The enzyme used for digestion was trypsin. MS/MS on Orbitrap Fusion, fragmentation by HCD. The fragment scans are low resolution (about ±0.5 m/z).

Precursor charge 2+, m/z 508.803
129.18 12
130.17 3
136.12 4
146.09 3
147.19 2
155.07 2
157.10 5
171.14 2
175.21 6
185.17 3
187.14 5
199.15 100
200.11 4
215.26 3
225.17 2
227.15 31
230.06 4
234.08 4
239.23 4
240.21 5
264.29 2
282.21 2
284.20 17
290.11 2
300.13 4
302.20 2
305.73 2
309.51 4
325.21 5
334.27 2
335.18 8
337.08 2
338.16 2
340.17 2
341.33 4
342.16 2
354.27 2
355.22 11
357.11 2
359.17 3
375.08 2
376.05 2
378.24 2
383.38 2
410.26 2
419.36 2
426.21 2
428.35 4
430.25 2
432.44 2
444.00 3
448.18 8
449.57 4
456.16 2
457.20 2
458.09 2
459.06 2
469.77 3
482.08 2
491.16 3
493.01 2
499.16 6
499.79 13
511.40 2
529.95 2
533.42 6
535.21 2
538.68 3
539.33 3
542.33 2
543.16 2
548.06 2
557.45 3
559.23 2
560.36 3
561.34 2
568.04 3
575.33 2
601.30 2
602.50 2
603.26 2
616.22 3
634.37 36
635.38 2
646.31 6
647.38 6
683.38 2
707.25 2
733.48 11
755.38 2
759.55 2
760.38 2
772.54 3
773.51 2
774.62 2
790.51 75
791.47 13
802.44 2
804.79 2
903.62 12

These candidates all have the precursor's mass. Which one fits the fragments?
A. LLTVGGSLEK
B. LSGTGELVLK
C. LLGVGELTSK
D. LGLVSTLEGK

C.

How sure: 0.99
Matched peaks:
m/z 199.15: a2
m/z 790.51: y8
m/z 634.37: y6
m/z 227.15: b2
m/z 284.20: b3
m/z 791.47: y8 M+1
m/z 499.79: precursor-H2O++
m/z 903.62: y9
m/z 129.18: y1-H2O
m/z 733.48: y7
m/z 355.22: a4
m/z 448.18: y4
m/z 335.18: y3
m/z 234.08: y2
m/z 635.38: y6 M+1